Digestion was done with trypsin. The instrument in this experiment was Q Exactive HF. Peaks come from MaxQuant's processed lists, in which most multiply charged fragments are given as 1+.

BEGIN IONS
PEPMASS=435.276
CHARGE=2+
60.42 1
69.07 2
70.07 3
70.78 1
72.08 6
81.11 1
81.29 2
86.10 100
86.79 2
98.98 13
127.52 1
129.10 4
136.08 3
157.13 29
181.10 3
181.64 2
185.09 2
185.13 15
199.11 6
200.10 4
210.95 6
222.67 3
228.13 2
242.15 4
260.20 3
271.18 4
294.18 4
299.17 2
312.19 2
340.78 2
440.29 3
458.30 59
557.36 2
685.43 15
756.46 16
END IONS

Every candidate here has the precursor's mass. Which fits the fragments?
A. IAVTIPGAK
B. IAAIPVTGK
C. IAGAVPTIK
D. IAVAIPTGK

Answer: C

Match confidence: very high, 99%
Peak identities: 260.20 = y2 | 458.30 = y4 | 557.36 = y5 | 685.43 = y7 | 756.46 = y8 | 185.13 = b2 | 242.15 = b3 | 129.10 = y1-18 | 440.29 = y4-18 | 157.13 = a2 | 181.10 = PT-18 internal | 199.11 = PT internal | 200.10 = AGA internal | 228.13 = GAV internal | 294.18 = PTI-18 internal | 299.17 = AGAV internal | 312.19 = PTI internal | 70.07 = Imm-P | 72.08 = Imm-V | 86.10 = Imm-L/I